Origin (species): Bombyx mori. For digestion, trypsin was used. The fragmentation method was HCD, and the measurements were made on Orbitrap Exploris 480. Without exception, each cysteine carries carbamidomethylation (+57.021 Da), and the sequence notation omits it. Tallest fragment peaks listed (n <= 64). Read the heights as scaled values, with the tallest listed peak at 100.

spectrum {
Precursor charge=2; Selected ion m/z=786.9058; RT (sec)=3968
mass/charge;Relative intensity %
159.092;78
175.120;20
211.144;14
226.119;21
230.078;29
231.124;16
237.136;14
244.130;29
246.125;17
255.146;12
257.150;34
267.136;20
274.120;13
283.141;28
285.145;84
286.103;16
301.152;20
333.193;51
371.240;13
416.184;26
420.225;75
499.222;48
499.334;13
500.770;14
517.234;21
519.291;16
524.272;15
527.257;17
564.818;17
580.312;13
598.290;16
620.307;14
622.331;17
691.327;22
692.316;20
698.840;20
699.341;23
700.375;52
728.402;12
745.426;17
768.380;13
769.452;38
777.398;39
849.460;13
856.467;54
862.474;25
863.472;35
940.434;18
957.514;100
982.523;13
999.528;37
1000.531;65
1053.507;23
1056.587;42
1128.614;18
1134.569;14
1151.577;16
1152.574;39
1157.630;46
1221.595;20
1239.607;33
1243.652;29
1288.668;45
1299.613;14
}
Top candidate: [Acetyl]-IEMTVTGANDRPVK, probability 80%
Measured neutral mass: 1571.797 Da
Peak identities: y4 at 499.334; y6 at 728.402; y8 at 856.467; y9 at 957.514; y10 at 1056.587; y11 at 1157.630; y12 at 1288.668; b2 at 285.145; b3 at 416.184; b4 at 517.234; y8-NH3++ at 420.225; b2-H2O at 267.136; b4-H2O at 499.222; b5-H2O at 598.290; b6-H2O at 699.341; a2 at 257.150